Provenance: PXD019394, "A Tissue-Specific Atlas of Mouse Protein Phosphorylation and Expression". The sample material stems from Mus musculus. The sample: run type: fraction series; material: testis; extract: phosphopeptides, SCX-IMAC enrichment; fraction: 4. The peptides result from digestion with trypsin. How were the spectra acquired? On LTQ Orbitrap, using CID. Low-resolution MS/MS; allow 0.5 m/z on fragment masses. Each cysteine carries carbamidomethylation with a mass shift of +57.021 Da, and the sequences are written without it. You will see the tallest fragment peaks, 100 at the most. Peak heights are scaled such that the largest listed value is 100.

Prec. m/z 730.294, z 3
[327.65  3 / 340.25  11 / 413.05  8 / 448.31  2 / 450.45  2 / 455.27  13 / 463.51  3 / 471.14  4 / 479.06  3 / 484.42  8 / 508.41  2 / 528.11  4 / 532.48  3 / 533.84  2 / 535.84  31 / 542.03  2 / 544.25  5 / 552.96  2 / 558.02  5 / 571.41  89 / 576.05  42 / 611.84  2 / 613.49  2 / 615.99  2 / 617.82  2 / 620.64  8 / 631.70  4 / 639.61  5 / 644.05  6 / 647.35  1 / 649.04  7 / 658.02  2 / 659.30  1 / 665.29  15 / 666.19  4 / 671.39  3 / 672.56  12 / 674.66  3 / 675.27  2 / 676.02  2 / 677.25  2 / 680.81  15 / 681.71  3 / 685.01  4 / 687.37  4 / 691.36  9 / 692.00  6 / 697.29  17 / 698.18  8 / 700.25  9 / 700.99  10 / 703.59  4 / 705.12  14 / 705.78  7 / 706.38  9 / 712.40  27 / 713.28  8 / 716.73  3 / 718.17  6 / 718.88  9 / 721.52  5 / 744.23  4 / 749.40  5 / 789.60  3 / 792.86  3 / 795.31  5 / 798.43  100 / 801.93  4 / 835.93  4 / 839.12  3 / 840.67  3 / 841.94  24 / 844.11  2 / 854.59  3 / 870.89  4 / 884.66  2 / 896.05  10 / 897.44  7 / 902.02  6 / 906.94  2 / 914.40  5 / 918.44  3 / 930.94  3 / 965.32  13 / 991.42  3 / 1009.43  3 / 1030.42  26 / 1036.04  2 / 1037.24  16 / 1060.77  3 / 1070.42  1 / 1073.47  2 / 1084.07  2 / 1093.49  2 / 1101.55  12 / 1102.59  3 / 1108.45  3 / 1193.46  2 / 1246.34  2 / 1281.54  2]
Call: EMDMSPEEVAPS(+79.97)PRAS(+79.97)PAK
Assignment confidence: 99%
Also possible: none close
Molecular formula: C84H139N23O37P2S2
Monoisotopic mass: 2187.8619 Da
Share of listed intensity explained: 45%
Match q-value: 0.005
Source protein: E3 ubiquitin-protein ligase TRIM32 (Trim32, Q8CH72)
Position in protein: 326-344
Stretches of unproven order: E1-M2, D3-M4, P6-V9, P11-K19
Peak identities:
455.27  y5-H3PO4
535.84  y9 2+
571.41  y10 2+
576.05  b5-H2O
691.36  b6 or y6-H2O
700.99  y13-H3PO4 2+
798.43  y14 2+
841.94  y15 2+
965.32  y17 2+
1030.42  y18 2+ or b9-H2O
1070.42  y9